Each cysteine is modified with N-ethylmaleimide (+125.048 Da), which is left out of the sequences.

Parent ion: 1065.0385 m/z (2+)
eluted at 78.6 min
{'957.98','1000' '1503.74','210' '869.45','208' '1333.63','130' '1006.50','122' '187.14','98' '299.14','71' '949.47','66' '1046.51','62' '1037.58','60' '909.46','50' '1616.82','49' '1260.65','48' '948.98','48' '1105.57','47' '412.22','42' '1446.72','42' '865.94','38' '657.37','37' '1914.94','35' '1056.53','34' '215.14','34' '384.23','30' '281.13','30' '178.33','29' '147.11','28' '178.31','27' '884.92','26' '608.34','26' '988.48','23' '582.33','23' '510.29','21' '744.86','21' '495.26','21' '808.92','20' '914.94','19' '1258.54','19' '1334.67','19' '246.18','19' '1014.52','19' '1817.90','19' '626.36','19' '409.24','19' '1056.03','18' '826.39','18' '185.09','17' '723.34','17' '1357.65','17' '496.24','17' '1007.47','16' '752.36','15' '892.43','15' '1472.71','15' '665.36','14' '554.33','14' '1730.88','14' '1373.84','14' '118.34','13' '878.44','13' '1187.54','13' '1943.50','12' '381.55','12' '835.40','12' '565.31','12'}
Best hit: TLPSNLGLCVHPDFTYVK
Est. probability: 99%
PTMs: only the fixed ones
Elemental formula: C98H149N23O28S
Calculated mass: 2128.0663 Da
Precursor error: -1.8 ppm
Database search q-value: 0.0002
Precursor neutral mass: 2128.062 Da
Fragment matches: 957.98 = y_16²⁺ | 1503.74 = y_12 | 869.45 = y_7 | 1333.63 = y_10 | 1006.50 = y_8 | 187.14 = a_2 | 299.14 = internal-PSN | 949.47 = y_16-NH3²⁺ | 909.46 = y_15²⁺ | 1616.82 = y_13 | 1260.65 = b_11 | 948.98 = y_16-H2O²⁺ | 1105.57 = y_9 | 412.22 = internal-LPSN | 1446.72 = y_11 | 865.94 = y_14²⁺ | 657.37 = y_5 | 1914.94 = y_16 | 1056.53 = p-NH3²⁺ | 215.14 = b_2 | 281.13 = internal-PSN-H2O | 147.11 = y_1 | 608.34 = b_6-H2O | 988.48 = y_8-H2O | 582.33 = internal-PSNLGL | 510.29 = y_4 | 495.26 = b_5-H2O | 808.92 = y_13²⁺ | 246.18 = y_2 | 1014.52 = y_17²⁺ | 1817.90 = y_15 | 626.36 = b_6 | 409.24 = y_3 | 1056.03 = p-H2O²⁺ | 185.09 = internal-PS | 723.34 = internal-PDFTYV | 496.24 = b_5-NH3 | 1007.47 = b_9-NH3 | 752.36 = y_12²⁺ | 1472.71 = b_13 | 665.36 = b_7-H2O | 1730.88 = y_14

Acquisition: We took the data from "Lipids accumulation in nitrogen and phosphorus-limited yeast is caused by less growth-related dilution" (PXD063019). Organisms in this study: Yarrowia lipolytica and Rhodotorula toruloides. Recorded for this sample: strain: IFO0880; material: cells; method: label-free data-dependent acquisition, Orbitrap Fusion Lumos. Peptides were generated by digestion with trypsin. Ions fragmented via HCD.